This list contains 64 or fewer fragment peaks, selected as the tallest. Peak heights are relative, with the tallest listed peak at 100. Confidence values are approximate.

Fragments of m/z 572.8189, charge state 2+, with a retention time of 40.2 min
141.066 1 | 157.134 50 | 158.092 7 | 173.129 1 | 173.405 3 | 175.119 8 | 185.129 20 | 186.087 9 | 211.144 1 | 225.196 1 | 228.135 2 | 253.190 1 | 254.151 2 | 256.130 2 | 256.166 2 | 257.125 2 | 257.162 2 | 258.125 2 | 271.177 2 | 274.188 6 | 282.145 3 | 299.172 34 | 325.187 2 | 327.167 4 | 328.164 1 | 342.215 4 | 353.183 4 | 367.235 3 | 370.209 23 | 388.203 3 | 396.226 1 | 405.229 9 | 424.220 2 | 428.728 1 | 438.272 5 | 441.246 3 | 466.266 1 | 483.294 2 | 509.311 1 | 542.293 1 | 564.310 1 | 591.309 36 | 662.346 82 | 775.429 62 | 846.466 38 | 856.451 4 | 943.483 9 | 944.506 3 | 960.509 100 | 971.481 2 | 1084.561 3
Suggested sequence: AINALAWMVR, confident
Calculated mass: 1143.6223 Da | Precursor mass error: +0.8 ppm | Matched intensity: 91% | Backbone bonds with an ion: 8 of 9 | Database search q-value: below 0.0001 | From protein: 4-hydroxy-3-methylbut-2-enyl diphosphate reductase (ispH, A0A0D8FRX4) | Position in protein: 21-30 | Protein's organism: Ferrimicrobium acidiphilum
Peak annotations: 960.509 y8 | 662.346 y5 | 775.429 y6 | 157.134 a2 | 846.466 y7 | 591.309 y4 | 299.172 b3 | 370.209 b4 | 185.129 b2 | 943.483 y8-NH3 | 186.087 internal NA | 405.229 y3 | 175.119 y1 | 158.092 y1-NH3 | 274.188 y2 | 342.215 a4 | 353.183 b4-NH3 | 388.203 y3-NH3 | 282.145 b3-NH3 | 228.135 internal IN | 483.294 b5 | 257.162 y2-NH3 | 258.125 internal AW | 271.177 a3 | 256.166 internal ALA | 466.266 b5-NH3 | 564.310 precursor-NH3++

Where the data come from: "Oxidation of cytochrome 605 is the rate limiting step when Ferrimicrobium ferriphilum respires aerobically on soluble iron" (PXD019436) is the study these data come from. This sample is of Ferrimicrobium acidiphilum DSM 19497 origin. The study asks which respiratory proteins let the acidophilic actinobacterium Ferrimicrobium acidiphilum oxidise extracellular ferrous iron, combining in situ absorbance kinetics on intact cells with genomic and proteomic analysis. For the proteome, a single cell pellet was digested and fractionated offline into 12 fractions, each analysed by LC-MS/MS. The sample: strain: DSM 19497; material: cells. For digestion, trypsin was used. Instrument: Orbitrap Fusion, HCD.